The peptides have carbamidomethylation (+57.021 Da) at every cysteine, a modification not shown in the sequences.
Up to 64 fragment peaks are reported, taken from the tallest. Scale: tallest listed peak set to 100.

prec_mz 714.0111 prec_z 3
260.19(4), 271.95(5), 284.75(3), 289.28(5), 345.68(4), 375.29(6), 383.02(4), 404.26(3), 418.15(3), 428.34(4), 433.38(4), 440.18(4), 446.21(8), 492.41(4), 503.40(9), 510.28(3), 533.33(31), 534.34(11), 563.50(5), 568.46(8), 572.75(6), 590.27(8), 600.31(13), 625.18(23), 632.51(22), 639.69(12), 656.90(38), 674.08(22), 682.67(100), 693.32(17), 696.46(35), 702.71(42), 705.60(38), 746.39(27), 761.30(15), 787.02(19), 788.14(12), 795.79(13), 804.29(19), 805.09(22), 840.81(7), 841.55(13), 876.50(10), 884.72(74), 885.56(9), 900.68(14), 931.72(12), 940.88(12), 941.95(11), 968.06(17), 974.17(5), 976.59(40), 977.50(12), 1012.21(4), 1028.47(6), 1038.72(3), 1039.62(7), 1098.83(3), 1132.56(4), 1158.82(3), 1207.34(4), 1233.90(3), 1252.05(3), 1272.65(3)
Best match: TSALSDETKNNW[Dioxidation]EVSALSR
Posterior probability: 75%
Peaks accounted for:
260.19,b3
375.29,y3
428.34,y4-H2O
446.21,y4
533.33,y5
534.34,y5 M+1
632.51,y6
761.30,y7
795.79,b14-NH3++ or b14-H2O++
804.29,b14++
840.81,y14++
884.72,y15++
940.88,y16++
976.59,y17++
1207.34,y10

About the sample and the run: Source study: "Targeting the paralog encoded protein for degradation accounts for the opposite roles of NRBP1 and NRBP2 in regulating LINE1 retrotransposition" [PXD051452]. Material from Homo sapiens was analysed. Sample details: strain: MCF-7; material: cells; extract: immunoprecipitate, in-gel trypsin digest. Digestion of the proteins employed trypsin. Fragment m/z values are accurate only to about 0.5.